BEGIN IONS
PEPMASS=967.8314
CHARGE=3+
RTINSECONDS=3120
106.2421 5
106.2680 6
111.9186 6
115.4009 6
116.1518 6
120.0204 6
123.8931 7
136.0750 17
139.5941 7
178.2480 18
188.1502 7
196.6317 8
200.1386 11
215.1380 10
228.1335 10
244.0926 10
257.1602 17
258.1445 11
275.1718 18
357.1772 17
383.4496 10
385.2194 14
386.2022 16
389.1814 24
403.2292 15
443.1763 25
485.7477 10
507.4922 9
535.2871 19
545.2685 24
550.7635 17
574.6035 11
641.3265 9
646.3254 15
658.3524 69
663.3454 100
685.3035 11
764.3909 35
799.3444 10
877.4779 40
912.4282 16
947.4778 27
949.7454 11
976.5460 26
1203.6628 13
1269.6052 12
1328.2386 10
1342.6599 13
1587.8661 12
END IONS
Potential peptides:
1) SSAK[+57.0215]NIPTEDLENLENLVLTPYQQK - 30%
2) [+57.0215]-SSAKNIPTEDLENLENLVLTPYQQK - 10%
The fragments leave the site open.
Observed mass: 2900.472 Da
Marked peaks (first sequence): y2 275.1718 | y3 403.2292 | y5 663.3454 | y6 764.3909 | y7 877.4779 | y8 976.5460 | y10 1203.6628 | b5 545.2685 | b6 658.3524 | b10 2+ 550.7635 | b12 1342.6599 | y2-H2O 257.1602 | y2-NH3 258.1445 | y3-H2O 385.2194 | y3-NH3 386.2022 | y5-NH3 646.3254 | b6-NH3 641.3265 | int. NI-CO 200.1386 | int. LT 215.1380 | int. NI 228.1335 | int. EN 244.0926 | int. LEN 357.1772 | int. PYQ 389.1814 | int. PTED 443.1763 | int. PTEDLE 685.3035 | imm(Y) 136.0750

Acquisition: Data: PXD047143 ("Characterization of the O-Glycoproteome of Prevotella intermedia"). The sample derives from Prevotella intermedia ATCC 25611 = DSM 20706. Sample details: strain: ATCC 25611. Digestion of the proteins employed trypsin. The instrument in this experiment was Orbitrap Fusion Lumos.